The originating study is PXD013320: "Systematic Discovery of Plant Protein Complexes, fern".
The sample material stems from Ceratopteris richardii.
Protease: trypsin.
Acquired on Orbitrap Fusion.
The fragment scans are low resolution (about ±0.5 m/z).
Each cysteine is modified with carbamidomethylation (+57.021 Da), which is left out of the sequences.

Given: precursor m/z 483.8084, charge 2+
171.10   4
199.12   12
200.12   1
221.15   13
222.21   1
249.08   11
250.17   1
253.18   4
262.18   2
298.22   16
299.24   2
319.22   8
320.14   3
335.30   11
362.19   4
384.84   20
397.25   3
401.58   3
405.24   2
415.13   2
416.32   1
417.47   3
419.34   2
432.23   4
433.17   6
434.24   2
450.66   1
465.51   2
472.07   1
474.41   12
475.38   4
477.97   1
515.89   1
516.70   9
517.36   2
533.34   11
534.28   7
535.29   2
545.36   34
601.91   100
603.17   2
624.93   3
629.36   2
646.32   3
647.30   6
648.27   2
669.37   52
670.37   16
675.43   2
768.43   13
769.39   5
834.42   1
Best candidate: VVVPGVLGAR (0.90)
Modified residues: none
Elemental formula: C44H79N13O11
Error: +0.0 ppm
Bond coverage: 2 of 9
What each peak is:
ion	m/z
a2	171.10
b2	199.12
b3	298.22
y7++	335.30
y8++	384.84
b6-H2O	533.34
b7-H2O	646.32
y7	669.37
y7 iso1	670.37
y8	768.43
y8 iso1	769.39